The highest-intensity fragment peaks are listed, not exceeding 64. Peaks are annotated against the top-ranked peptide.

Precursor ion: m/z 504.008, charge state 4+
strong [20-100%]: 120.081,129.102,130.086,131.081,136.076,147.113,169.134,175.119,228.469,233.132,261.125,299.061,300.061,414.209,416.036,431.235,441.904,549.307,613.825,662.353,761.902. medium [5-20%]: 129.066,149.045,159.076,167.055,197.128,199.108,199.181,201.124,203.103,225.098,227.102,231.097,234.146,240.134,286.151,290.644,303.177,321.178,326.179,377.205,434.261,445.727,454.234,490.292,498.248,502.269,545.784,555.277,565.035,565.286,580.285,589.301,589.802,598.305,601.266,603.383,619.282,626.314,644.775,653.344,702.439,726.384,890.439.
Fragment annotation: 147.113 -> y1 +K; 234.146 -> y2 +S; 321.178 -> y3 +S; 434.261 -> y4 +L; 549.307 -> y9^2; 613.825 -> y10^2 +E; 662.353 -> y11^2 +P; 441.904 -> y11^3; 726.384 -> y13^2 +GA; 761.902 -> y14^2 +A; 261.125 -> b2 +M(+15.99)L; 619.282 -> b6; 890.439 -> b16^2; 129.102 -> y1-18; 130.086 -> y1-17; 653.344 -> y11-18^2; 197.128 -> b2-64; 555.277 -> b6-64; 601.266 -> b6-18; 626.314 -> b7-64; 233.132 -> a2
Interpretation: M(+15.99)LTEAGAPELQRHELSSK
Reliability: 0.99
Modifications: oxidation on M1 | Formula: C84H141N25O30S | Intensity explained: 47% | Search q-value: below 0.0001 | Precursor neutral mass: 2012.003 Da | Order taken from the database: M1-L2, T3-E4, L10-E14

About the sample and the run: The sample originates from Homo sapiens. Conditions of this sample: strain: HEK-293T; material: nuclear extract; extract: mNeonGreen-Trap immunoprecipitation. The proteins underwent trypsin digestion. Acquisition details: instrument Orbitrap Exploris 480, fragmentation HCD.